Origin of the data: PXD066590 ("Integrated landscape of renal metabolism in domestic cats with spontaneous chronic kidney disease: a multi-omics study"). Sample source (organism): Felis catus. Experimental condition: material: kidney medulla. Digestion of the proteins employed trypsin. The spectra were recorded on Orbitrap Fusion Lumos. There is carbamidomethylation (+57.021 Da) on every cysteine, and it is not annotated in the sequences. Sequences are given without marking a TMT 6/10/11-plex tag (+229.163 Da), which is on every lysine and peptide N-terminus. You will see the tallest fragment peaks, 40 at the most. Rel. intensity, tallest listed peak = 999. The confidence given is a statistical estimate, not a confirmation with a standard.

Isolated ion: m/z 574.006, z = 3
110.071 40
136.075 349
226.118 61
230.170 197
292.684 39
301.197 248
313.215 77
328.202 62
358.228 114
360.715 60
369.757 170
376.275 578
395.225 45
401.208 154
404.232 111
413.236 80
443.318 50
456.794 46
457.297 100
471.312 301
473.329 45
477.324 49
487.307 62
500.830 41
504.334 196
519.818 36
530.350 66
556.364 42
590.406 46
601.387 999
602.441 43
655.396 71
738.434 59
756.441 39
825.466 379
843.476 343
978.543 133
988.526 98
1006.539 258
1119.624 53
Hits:
- QLPSTSYIPQK (99%)
Molecular formula: C73[13C]8H132N16[15N]2O22
Calculated monoisotopic mass: 1718.9973 Da
Matched intensity: 78%
Cleavages seen: 9 of 10
Organism: Felis catus
Termini: one end was not made by the enzyme
Matched peaks: 136.075 -> immonium Y; 226.118 -> int PQ; 230.170 -> cleaved tag; 292.684 -> y3-NH3++; 301.197 -> y3++; 358.228 -> b1; 376.275 -> y1; 443.318 -> a2; 471.312 -> b2; 487.307 -> y2-NH3; 504.334 -> y2; 601.387 -> y3; 655.396 -> b4; 738.434 -> b5-H2O; 756.441 -> b5; 825.466 -> b6-H2O; 843.476 -> b6; 978.543 -> a7; 988.526 -> b7-H2O; 1006.539 -> b7; 1119.624 -> b8